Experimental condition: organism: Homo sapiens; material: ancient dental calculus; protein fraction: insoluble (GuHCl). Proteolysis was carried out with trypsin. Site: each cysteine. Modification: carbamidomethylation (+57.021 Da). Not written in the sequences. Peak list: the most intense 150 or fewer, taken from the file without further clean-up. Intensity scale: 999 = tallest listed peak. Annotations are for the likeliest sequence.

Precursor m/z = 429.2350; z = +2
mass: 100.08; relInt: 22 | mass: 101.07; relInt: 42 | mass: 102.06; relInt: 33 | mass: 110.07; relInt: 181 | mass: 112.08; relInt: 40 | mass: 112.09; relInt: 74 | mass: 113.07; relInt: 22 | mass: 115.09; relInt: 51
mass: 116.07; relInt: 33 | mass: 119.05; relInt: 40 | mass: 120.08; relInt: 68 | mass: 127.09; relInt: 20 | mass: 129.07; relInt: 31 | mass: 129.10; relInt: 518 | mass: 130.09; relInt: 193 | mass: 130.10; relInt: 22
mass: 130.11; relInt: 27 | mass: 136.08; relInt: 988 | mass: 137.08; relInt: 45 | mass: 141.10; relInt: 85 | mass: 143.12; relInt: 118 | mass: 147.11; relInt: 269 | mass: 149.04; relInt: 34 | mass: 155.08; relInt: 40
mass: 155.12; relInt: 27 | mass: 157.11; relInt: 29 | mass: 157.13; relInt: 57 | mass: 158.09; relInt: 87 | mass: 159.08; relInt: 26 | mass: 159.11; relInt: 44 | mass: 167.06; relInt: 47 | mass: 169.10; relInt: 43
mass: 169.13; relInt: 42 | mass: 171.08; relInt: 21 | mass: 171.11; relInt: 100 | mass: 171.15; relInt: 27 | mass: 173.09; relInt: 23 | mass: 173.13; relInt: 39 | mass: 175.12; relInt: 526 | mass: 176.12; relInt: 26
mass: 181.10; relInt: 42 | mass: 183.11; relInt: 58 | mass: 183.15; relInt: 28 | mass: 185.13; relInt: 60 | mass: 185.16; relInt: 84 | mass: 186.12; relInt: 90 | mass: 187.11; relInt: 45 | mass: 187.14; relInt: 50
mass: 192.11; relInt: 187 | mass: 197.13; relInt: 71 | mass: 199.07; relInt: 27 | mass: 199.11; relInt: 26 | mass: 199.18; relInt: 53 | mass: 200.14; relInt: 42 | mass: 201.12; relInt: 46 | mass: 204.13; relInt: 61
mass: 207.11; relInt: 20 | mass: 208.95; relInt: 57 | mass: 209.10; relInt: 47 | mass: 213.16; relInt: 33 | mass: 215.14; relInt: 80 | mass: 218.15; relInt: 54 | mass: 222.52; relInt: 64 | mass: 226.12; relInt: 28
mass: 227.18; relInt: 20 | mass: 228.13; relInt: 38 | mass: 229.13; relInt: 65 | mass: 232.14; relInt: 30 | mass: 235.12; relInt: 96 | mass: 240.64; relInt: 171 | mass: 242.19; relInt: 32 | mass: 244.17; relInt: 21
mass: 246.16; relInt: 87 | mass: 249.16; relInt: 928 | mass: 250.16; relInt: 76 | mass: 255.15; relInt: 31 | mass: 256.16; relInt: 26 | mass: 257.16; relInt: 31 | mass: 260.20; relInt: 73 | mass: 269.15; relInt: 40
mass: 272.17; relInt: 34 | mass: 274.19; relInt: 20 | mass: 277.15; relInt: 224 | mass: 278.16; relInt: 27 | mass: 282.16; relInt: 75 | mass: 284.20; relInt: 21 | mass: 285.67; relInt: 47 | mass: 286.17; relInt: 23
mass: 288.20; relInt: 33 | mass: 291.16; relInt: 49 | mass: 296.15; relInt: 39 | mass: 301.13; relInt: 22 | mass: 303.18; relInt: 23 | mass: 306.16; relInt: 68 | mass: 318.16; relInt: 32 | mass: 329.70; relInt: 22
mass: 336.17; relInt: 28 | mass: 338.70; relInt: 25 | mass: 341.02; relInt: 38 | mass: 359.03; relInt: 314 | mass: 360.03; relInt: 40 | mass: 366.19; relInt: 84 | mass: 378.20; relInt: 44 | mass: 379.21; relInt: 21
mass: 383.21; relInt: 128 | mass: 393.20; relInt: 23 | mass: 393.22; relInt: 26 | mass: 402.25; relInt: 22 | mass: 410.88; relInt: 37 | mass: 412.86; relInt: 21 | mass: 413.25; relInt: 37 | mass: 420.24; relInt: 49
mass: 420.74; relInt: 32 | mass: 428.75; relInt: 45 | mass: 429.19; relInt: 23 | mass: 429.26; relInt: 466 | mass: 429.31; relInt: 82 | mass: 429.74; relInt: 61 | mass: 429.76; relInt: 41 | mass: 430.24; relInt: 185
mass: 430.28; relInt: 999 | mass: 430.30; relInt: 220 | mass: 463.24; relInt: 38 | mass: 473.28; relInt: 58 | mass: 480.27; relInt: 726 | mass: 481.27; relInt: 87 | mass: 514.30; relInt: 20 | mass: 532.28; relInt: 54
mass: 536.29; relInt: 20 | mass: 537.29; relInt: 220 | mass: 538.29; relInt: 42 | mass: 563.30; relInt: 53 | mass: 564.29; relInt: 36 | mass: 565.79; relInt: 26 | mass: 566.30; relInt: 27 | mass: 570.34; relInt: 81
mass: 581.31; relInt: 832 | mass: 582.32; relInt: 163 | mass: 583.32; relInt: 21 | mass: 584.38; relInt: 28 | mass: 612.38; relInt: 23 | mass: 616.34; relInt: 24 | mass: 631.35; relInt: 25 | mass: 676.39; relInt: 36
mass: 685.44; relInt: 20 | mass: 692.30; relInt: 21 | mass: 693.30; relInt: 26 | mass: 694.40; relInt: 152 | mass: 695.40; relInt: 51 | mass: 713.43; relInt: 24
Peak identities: 110.07 H immonium, 112.09 R-NH3 immonium, 136.08 Y immonium, 137.08 Y immonium 13C, 157.11 y1-H2O+, 158.09 y1-NH3+, 171.11 internal TP-CO, 175.12 y1+, 176.12 y1+ 13C, 181.10 internal TP-H2O, 187.14 internal IT-CO, 197.13 internal IT-H2O, 199.11 internal TP, 209.10 internal HA, 215.14 internal IT, 229.13 y2-NH3+, 235.12 internal PH, 240.64 y4++, 246.16 y2+, 249.16 a2+, 250.16 a2+ 13C, 277.15 b2+, 278.16 b2+ 13C, 282.16 y5-H2O++, 291.16 y5++, 306.16 internal PHA, 318.16 internal TPH-H2O, 336.17 internal TPH, 338.70 y6-H2O++, 366.19 y3-NH3+, 378.20 b3+, 379.21 b3+ 13C, 383.21 y3+, 463.24 y4-NH3+, 480.27 y4+, 481.27 y4+ 13C, 563.30 y5-H2O+, 564.29 y5-NH3+, 581.31 y5+, 582.32 y5+ 13C, 583.32 y5+ 13C2, 676.39 y6-H2O+, 694.40 y6+, 695.40 y6+ 13C
Possible sequences:
  YITPHAR, toss-up
  YLTPHAR, toss-up
The I/L forms fit the peaks equally well.
Observed mass: 856.455 Da